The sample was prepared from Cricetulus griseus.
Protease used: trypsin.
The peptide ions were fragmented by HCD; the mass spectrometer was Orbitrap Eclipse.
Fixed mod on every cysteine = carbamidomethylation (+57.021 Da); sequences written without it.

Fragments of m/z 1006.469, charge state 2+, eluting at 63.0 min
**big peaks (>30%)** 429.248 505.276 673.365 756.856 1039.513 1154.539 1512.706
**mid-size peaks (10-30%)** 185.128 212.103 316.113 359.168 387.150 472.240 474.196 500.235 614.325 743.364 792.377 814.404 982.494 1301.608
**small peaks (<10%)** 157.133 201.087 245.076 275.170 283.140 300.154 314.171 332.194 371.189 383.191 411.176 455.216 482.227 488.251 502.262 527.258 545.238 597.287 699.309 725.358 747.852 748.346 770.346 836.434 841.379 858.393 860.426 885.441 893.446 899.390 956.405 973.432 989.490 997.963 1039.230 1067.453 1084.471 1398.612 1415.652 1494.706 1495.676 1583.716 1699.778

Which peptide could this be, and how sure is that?
1. LAEDAPNFDGPAAEGQPGQK (99%)

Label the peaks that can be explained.
y4 = 429.248; y15 = 1512.706; y11 = 1039.513; y15^2+ = 756.856; y12 = 1154.539; y6 = 614.325; PNFD internal = 474.196; y10 = 982.494; y7 = 743.364; b5 = 500.235; y13 = 1301.608; AED internal = 316.113; b2 = 185.128; PN internal = 212.103; AEDA internal = 387.150; a5 = 472.240; y8 = 814.404; y16^2+ = 792.377; PNF internal = 359.168; APN internal = 283.140; y14 = 1415.652; a2 = 157.133; y15-NH3 = 1495.676; y15-NH3^2+ = 748.346; b9 = 973.432; b8 = 858.393; y15-H2O^2+ = 747.852; AE internal = 201.087; y15-H2O = 1494.706; b3 = 314.171; b14 = 1398.612; b6 = 597.287; ED internal = 245.076; y3 = 332.194; b5-H2O = 482.227; b9-NH3 = 956.405; y9 = 885.441; b8-NH3 = 841.379; precursor-NH3^2+ = 997.963; y7-H2O = 725.358; y2 = 275.170

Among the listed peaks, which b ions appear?
b2, b3, b5, b6, b8, b9 and b14.

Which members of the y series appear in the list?
y2, y3, y4, y6, y7, y8, y9, y10, y11, y12, y13, y14, y15 and y16.